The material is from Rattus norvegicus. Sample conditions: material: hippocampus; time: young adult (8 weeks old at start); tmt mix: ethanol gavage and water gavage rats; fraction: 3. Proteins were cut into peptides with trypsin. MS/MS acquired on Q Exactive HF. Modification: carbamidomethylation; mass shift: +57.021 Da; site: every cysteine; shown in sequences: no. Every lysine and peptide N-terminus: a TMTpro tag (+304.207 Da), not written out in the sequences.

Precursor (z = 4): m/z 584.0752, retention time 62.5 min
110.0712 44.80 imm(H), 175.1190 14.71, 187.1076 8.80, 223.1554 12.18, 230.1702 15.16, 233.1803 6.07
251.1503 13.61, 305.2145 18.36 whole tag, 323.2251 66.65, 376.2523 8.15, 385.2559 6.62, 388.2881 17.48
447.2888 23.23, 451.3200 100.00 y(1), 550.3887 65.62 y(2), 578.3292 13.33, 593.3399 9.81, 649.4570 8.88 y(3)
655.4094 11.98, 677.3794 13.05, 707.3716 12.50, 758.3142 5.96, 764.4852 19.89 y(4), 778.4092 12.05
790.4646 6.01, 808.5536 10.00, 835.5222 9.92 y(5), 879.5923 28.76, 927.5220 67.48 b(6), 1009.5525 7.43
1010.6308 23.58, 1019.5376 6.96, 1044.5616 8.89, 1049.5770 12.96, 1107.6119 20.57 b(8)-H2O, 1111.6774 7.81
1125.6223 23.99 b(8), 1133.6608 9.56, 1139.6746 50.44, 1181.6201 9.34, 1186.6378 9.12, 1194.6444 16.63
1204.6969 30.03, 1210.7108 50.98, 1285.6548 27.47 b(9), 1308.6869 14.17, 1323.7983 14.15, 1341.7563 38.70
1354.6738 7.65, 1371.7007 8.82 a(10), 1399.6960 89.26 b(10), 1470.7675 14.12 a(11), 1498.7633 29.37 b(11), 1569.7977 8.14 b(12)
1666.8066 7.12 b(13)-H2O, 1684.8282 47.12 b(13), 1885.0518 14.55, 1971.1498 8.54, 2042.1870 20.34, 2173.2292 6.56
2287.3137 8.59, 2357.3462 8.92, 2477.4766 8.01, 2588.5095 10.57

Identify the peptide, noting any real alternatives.
HIGSIDPTCNVADVVK, confident, 99%

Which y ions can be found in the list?
y1, y2, y3, y4 and y5.